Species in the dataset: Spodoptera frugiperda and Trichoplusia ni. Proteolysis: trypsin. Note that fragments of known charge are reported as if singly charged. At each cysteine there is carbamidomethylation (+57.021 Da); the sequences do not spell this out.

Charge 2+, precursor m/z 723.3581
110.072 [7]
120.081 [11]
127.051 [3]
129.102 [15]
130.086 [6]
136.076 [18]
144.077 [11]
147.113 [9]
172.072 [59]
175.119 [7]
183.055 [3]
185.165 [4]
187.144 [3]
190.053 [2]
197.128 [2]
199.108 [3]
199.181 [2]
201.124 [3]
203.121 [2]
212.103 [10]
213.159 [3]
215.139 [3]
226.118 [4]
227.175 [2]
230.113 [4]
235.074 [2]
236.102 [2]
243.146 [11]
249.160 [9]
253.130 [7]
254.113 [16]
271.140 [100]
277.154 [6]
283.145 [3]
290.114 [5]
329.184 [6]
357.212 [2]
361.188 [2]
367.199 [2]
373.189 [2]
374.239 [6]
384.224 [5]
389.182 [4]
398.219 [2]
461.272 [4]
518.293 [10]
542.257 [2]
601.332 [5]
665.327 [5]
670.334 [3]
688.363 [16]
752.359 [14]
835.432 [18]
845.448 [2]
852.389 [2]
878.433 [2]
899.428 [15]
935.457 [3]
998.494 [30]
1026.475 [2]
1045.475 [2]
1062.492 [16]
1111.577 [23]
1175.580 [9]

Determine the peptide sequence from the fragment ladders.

The neutral mass calculated from the precursor m/z 723.3581 and charge 2+ is 1444.702 Da.

The y series goes from the C-terminus, and its starting value is water plus a proton (19.018):
y1 147.113: +128.095 = K
y3 374.239: +227.126 = a gap that may be A + R, or L/I + N, or Q + V (this step gives no order)
y4 461.272: +87.033 = S
y5 518.293: +57.021 = G
y6 665.327: +147.034 = M(+15.99)
y7 752.359: +87.032 = S
y8 899.428: +147.069 = F
y9 1062.492: +163.064 = Y
y10 1175.580: +113.088 = L/I
Remaining mass between the last y ion and MH+: 270.13 = a gap that may be N + R (this step gives no order)

From the N-terminus, the b series, with one proton (1.007) as its origin:
b2 172.072: +171.065 = a gap that may be G + N (this step gives no order)
b3 271.140: +99.068 = V
b4 384.224: +113.084 = L/I

What the steps support is [171.065 Da]VLYFSM[Oxidation]GS[227.126 Da]K; they leave the rest open. L stands for leucine or isoleucine, which have the same mass.

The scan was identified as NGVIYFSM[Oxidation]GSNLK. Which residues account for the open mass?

Gap 171.065 -> NG (171.064)
Gap 227.126 -> NL (227.127)
Calculated mass 1444.702 Da; observed 1444.702 Da.

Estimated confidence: almost certain, 99%
Peak labels:
  120.081 F immonium
  129.102 y(1)-H2O
  130.086 y(1)-NH3
  136.076 Y immonium
  144.077 a(2)
  147.113 y(1)
  172.072 b(2)
  185.165 int(VI-CO)
  213.159 int(VI)
  235.074 int(SM[Oxidation])
  243.146 a(3)
  249.160 int(IY-CO)
  253.130 b(3)-H2O
  254.113 b(3)-NH3
  271.140 b(3)
  277.154 int(IY)
  357.212 y(3)-NH3
  367.199 b(4)-NH3
  374.239 y(3)
  384.224 b(4)
  461.272 y(4)
  518.293 y(5)
  601.332 y(6)-CH4SO
  665.327 y(6)
  688.363 y(7)-CH4SO
  752.359 y(7)
  835.432 y(8)-CH4SO
  899.428 y(8)
  998.494 y(9)-CH4SO
  1045.475 y(9)-NH3
  1062.492 y(9)
  1111.577 y(10)-CH4SO
  1175.580 y(10)